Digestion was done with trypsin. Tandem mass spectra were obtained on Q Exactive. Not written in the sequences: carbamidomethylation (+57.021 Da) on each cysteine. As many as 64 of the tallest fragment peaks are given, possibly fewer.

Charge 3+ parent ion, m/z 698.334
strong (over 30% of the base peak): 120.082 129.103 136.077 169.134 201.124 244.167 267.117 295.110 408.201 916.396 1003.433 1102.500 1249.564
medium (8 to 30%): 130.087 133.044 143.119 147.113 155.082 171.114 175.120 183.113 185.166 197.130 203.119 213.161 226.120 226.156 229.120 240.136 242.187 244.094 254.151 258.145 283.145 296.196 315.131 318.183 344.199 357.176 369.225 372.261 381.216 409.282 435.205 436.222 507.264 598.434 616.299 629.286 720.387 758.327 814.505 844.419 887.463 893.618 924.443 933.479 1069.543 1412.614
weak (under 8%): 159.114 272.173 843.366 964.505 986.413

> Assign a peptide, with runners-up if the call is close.
#1 LDQAGPVYFVSGTEGHCQK, 0.99

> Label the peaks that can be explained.
imm F 120.082
y1-H2O 129.103
y1-NH3 130.087
imm C(cam) 133.044
imm Y 136.077
y1 147.113
a2 201.124
internal AGP 226.120
b2 229.120
internal GPV 254.151
y2-NH3 258.145
internal DQA 315.131
b3 357.176
y3 435.205
internal PVYF 507.264
y5 629.286
y6 758.327
b8 844.419
y8 916.396
y9-NH3 986.413
y9 1003.433
y10 1102.500
y11 1249.564
y12 1412.614

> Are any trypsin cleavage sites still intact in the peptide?
No, none.